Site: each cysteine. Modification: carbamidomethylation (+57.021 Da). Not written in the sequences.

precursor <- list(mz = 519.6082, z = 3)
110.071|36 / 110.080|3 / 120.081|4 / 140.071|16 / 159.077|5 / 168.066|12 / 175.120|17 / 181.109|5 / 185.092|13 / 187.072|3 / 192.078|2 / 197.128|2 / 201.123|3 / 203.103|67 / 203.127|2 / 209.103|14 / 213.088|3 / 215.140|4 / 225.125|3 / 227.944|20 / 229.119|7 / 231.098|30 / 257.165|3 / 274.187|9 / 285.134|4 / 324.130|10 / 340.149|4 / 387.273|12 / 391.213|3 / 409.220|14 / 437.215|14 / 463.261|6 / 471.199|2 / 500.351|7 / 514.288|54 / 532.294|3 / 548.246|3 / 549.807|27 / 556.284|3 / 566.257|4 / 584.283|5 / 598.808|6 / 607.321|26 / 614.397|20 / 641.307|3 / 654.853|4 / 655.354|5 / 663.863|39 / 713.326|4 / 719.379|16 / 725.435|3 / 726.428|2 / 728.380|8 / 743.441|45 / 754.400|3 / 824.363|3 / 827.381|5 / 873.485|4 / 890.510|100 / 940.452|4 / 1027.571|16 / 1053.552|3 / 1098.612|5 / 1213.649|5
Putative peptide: TELDAHFENLLVR
Estimated probability: 99%
Other possibilities: none found
Modified residues: none; Formula: C69H109N19O22; Precursor mass error: +2.1 ppm; Explained intensity: 80%; Bonds covered: 12 of 12; Measured neutral mass: 1555.803 Da; Order taken from the database: none
Ion assignments: 175.120 y(1) | 274.187 y(2) | 387.273 y(3) | 500.351 y(4) | 614.397 y(5) | 743.441 y(6) | 890.510 y(7) | 1027.571 y(8) | 514.288 y(8)++ | 1098.612 y(9) | 549.807 y(9)++ | 607.321 y(10)++ | 663.863 y(11)++ | 728.380 y(12)++ | 231.098 b(2) | 725.435 y(6)-H2O | 873.485 y(7)-NH3 | 598.808 y(10)-NH3++ | 654.853 y(11)-H2O++ | 655.354 y(11)-NH3++ | 719.379 y(12)-H2O++ | 213.088 b(2)-H2O | 203.103 a(2) | 159.077 internal DA-CO | 181.109 internal AH-CO | 187.072 internal DA | 201.123 internal LD-CO | 209.103 internal AH | 229.119 internal LD | 285.134 internal HF | 324.130 internal DAH | 437.215 internal LDAH | 471.199 internal DAHF | 110.071 imm. H | 120.081 imm. F

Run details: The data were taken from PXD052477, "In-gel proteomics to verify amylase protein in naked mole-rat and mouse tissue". Species listed for the study: Mus musculus and Heterocephalus glaber. The study asks how naked mole-rat hearts handle glycogen under anoxia and whether amylase protein is present in naked mole-rat and mouse organs. Heart, liver and brain homogenates from both species were separated by SDS-PAGE, and bands in the expected amylase size ranges were excised and analysed by proteomics to verify amylase. Sample conditions: extract: in-gel tryptic digest. The protein sample was treated with trypsin for digestion. Fragmentation was carried out by HCD, with Orbitrap Exploris 480 as the instrument.